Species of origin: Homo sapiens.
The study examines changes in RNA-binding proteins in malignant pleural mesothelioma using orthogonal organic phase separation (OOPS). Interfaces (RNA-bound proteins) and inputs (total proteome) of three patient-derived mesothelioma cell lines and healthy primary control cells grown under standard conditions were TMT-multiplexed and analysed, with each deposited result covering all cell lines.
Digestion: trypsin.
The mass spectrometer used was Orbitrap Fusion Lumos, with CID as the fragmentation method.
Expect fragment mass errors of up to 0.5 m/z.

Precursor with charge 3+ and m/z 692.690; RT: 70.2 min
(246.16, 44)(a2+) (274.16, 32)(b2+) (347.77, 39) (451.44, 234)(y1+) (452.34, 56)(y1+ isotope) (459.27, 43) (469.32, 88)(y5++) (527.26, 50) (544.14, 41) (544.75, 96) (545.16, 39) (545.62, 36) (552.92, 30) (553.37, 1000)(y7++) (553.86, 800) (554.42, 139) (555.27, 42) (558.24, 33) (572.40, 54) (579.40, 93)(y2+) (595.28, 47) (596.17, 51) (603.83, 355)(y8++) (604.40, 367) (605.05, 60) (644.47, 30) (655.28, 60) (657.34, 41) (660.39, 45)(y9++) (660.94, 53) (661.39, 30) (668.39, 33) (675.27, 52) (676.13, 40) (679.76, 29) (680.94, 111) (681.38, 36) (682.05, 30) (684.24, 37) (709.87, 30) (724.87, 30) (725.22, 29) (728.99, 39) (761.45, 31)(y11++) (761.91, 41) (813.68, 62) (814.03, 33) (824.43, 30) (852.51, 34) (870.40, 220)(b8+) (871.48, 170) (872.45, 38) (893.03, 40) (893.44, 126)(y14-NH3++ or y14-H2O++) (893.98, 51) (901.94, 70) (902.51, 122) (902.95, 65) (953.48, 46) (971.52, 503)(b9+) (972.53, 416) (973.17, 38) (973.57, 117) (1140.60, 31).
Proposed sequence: C[Carbamidomethyl]IPALDSLTPANEDQK[TMTpro] (confident)
Modifications: carbamidomethylation on C1 and a TMTpro tag on K16
Elemental formula: C82[13C]7H147N21[15N]2O31S
Monoisotopic mass: 2075.0530 Da
Share of listed intensity explained: 41%
Protein's organism: Homo sapiens